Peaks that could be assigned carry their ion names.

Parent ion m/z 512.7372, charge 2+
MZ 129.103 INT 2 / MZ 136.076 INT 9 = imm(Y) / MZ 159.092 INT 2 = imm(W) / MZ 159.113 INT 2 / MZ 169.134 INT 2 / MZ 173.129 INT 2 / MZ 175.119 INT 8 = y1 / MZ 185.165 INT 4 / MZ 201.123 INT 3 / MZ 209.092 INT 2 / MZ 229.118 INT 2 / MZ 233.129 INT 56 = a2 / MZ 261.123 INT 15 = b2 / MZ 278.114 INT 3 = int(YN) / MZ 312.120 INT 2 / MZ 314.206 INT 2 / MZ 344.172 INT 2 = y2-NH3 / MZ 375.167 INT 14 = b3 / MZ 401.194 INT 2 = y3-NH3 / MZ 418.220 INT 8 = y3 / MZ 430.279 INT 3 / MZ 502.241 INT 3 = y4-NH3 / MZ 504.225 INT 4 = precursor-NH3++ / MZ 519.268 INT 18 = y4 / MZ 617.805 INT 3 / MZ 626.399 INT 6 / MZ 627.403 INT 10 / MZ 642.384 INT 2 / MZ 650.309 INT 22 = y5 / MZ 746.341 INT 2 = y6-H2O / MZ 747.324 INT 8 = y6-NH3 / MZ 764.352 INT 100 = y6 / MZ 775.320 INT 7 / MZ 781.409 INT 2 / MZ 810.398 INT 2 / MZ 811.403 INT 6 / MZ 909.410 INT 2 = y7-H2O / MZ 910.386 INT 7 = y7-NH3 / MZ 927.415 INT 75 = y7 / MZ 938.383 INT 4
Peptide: PYNMTGWR
P(correct): 0.99
Molecular formula: C46H65N13O12S
Theoretical neutral mass: 1023.4596 Da
Error: +0.2 ppm

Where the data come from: Sampled organism(s): Moorella thermoacetica ATCC 39073. Conditions of this sample: strain: ATCC 39073. Proteins were cut into peptides with trypsin. Acquired on Orbitrap Fusion Lumos with HCD.